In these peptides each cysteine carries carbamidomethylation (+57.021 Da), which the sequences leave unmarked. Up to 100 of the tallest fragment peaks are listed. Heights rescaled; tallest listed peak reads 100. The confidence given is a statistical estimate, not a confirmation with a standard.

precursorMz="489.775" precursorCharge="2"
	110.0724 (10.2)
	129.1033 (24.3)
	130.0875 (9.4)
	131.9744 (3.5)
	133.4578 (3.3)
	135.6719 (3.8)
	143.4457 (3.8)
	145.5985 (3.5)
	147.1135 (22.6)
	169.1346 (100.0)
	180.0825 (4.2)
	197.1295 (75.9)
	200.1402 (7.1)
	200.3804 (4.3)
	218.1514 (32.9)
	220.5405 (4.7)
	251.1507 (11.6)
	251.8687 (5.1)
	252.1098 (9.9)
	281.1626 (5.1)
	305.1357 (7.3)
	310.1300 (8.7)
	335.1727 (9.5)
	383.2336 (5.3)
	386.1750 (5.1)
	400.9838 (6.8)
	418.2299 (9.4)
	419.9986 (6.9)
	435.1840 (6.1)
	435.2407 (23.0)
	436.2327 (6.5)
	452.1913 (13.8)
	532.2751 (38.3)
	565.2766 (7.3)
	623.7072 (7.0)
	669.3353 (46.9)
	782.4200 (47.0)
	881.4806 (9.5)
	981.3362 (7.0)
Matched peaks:
147.1135  y1 +K
218.1514  y2 +A
418.2299  y4 +AE
532.2751  y5 +N
669.3353  y6 +H
335.1727  y6 2+
782.4200  y7 +I
881.4806  y8 +V
197.1295  b2 +PV
281.1626  b5 2+ +IHN
129.1033  y1-H2O
130.0875  y1-NH3
200.1402  y2-H2O
169.1346  a2
251.1507  internal IH
252.1098  internal HN
436.2327  internal IHNA
452.1913  internal HNAE
110.0724  H immonium
Best candidate: PVIHNAEAK, probability 0.99
Modified residues: none
Molecular formula: C43H71N13O13
Cleavages seen: 7 of 8
Protein's organism: Homo sapiens
Observed mass: 977.535 Da

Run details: Origin (species): Homo sapiens. Fragmentation: HCD.